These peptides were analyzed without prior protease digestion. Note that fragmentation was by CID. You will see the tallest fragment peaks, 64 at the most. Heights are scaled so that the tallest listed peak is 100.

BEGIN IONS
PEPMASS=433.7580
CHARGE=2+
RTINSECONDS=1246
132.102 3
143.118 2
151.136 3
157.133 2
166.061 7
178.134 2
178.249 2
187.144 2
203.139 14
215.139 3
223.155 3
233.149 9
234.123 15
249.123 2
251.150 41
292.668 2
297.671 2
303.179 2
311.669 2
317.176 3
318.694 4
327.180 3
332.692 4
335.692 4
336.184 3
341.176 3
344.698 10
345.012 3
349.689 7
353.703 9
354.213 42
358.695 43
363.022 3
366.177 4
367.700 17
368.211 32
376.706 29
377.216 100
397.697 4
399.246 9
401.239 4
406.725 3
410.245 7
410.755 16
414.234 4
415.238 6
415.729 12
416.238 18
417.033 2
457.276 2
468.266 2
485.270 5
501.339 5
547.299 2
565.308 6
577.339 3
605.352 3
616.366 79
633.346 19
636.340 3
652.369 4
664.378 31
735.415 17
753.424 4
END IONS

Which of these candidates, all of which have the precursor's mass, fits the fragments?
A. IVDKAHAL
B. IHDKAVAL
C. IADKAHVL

IHDKAVAL, listed as B.

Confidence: 0.99
Interpreted peaks:
  132.102 y1+
  203.139 y2+
  501.339 y5+
  616.366 y6+
  753.424 y7+
  377.216 y7++
  251.150 b2+
  366.177 b3+
  565.308 b5+
  664.378 b6+
  332.692 b6++
  735.415 b7+
  368.211 b7++
  547.299 b5-H2O+
  223.155 a2+
  414.234 int DKAV